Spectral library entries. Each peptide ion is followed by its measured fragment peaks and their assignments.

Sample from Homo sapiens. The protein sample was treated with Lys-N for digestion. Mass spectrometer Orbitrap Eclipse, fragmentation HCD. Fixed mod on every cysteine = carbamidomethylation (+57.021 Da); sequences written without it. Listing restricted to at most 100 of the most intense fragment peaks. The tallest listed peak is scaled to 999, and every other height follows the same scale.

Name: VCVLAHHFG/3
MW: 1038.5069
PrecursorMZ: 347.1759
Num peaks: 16
120.081 469 imm(F)
138.390 139
229.014 261
229.044 276
232.111 999 a2
260.105 163 b2
269.032 160
277.968 147
290.254 132
351.507 137
360.167 320 y3
459.258 157
568.266 207 y5
681.349 262 y6
772.841 157
780.419 149 y7
Match confidence: 99%

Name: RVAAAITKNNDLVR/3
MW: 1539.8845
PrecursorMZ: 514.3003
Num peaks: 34
121.990 75
129.102 999
136.076 145
175.118 170 y1
197.129 79
229.040 240
230.150 82 TK internal
308.924 82
326.930 96
387.272 154 y3
398.249 101 b4
402.909 116
420.920 131
429.744 114 y7++
441.291 119 a5
469.286 583 b5
470.282 121
508.625 271 precursor-NH3+++
554.376 346 a6
569.298 104 b11-NH3++
582.374 480 b6
616.339 192 y5
639.391 100
654.328 94
655.422 122 a7
683.421 245 b7
700.440 116
730.384 814 y6
799.362 97
800.379 110
858.481 223 y7
869.413 104
959.523 245 y8
1298.380 93
Match confidence: 99%

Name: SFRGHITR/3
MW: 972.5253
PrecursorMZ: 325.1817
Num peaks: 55
120.080 207 imm(F)
129.102 122
135.910 30
152.082 49
152.947 47
159.076 39
170.958 34
175.118 277 y1
195.129 56 y3++
207.112 235 a2
229.026 126
230.962 42
232.140 35
235.633 71
249.629 42
259.140 102 y2-NH3
259.654 55
261.194 43
263.659 87 y4++
264.144 272
264.944 69
270.145 59
276.165 613 y2
276.200 58
279.150 999
284.197 152
286.837 68
287.505 53
292.171 66 y5++
292.708 53
293.148 181 b5++
293.187 33
296.172 55 y7+++
316.193 33
319.179 97 precursor-H2O+++
319.510 111 precursor-NH3+++
354.207 36
361.706 205 y6-NH3++
370.219 195 y6++
378.223 102
389.250 579 y3
435.241 110 y7-NH3++
443.751 418 y7++
448.223 49 b4
459.244 59
470.263 73
498.256 55 FRGH internal
520.310 41
530.281 93
535.324 40
557.294 194 a5
569.276 31
583.333 124 y5
585.285 369 b5
585.374 32
Match confidence: 99%

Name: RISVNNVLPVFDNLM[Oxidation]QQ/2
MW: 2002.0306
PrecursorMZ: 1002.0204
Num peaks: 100
120.081 40 imm(F)
129.066 18 y1-H2O
129.102 105
130.050 24 y1-NH3
136.075 39
147.077 24 y1
159.092 18
165.069 44
169.096 18
169.134 22 PV-CO internal
180.102 20
197.128 23 PV internal
212.102 21
229.017 33
240.096 24
241.082 31
257.124 148 y2-H2O
258.107 138 y2-NH3
261.125 22 LM[Oxidation] internal
275.134 92 y2
276.101 108 M[Oxidation]Q internal
343.163 18 DNL internal
377.145 23 FDN internal
387.131 40
389.183 18 LM[Oxidation]Q internal
405.140 47 y3-NH3
422.169 142 y3
456.294 22 b4
459.224 53 PVFD internal
490.204 24
528.243 19
535.253 25 y4
545.268 18
556.239 31
570.335 34 b5
573.264 77 PVFDN internal
618.257 18
637.259 37
641.328 21
658.353 32
669.322 53
681.351 28
684.380 67 b6
685.368 24
686.351 95 PVFDNL internal
755.450 170 a7
764.330 21 y6
767.438 20
769.384 32
782.451 34
783.445 242 b7
791.438 34 b14++
791.930 34
816.365 31
824.441 25
833.392 39
841.951 21
847.399 23 y7-CH4SO
850.410 22
856.439 21 b15-NH3++
868.534 343 a8
874.444 25
879.511 48 b8-NH3
894.374 17 y7-NH3
896.528 999 b8
911.390 33 y7
944.424 19
952.998 21
961.461 70
961.999 42
970.024 29 precursor-CH4SO++
970.529 38 precursor-CH4SO++ iso1
974.497 20
984.507 28
985.498 21
993.524 35 precursor-NH3++
1026.496 35
1043.512 78 y9-CH4SO
1064.645 103
1065.661 40
1089.494 18 y9-H2O
1090.493 54 y9-NH3
1092.654 187 b10
1107.510 174 y9
1211.733 46 a11
1212.687 29
1220.601 37 y10
1239.722 98 b11
1354.749 145 b12
1440.780 17
1451.764 23 b13-NH3
1468.782 83 b13
1469.791 84 b13 iso1
1553.871 115 a14
1581.876 96 b14
1636.912 40
1637.905 48
1664.918 49 b15-CH4SO
1728.927 58 b15
1729.887 62
Match confidence: 99%

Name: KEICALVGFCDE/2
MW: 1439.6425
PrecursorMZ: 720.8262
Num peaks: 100
120.080 302 imm(F)
129.102 999
130.049 80 y1-H2O
130.064 75
133.042 354 imm(C(cam))
136.076 143
141.102 214
148.060 71 y1
152.297 62
155.118 82
159.077 71
159.092 153
171.075 116
173.128 159
177.102 75
185.055 99
185.128 71
186.123 116
187.106 70
189.087 80
203.139 227
204.135 92
215.138 71
228.098 194
229.035 333
240.134 201 b2-H2O
245.076 157 y2-H2O
261.973 118
263.087 109 y2
276.064 289
283.179 76
315.167 102
345.157 110
365.127 110
371.231 119 b3
405.105 76 y3-H2O
423.119 245 y3
554.299 106
557.208 66
571.984 83
572.316 124
573.297 90
577.664 88
591.339 78
602.301 73 b5
606.016 97
606.356 114
609.683 103
611.330 135
615.356 259
615.824 74
629.343 88
630.314 104
632.357 114
643.361 84
643.716 78
653.385 110
660.875 114
661.388 101
667.383 94
667.729 83
671.388 92
677.063 167
687.388 90 a6
691.735 92
695.899 138
696.394 157
700.416 112
700.739 98
701.363 98
711.369 139
715.381 235 b6
733.400 137
738.410 93
738.752 315
739.086 703
739.420 343
743.401 103
744.407 109
772.772 155
781.939 123
782.104 256
782.442 171
804.758 108
805.107 170
811.101 96
814.446 287 b7
829.954 81
865.990 136
871.474 228 b8
908.517 131
922.522 134
923.029 183
979.076 138
979.559 210
1015.094 131
1018.525 100 b9
1044.065 138
1108.129 97
1172.646 126
Match confidence: 99%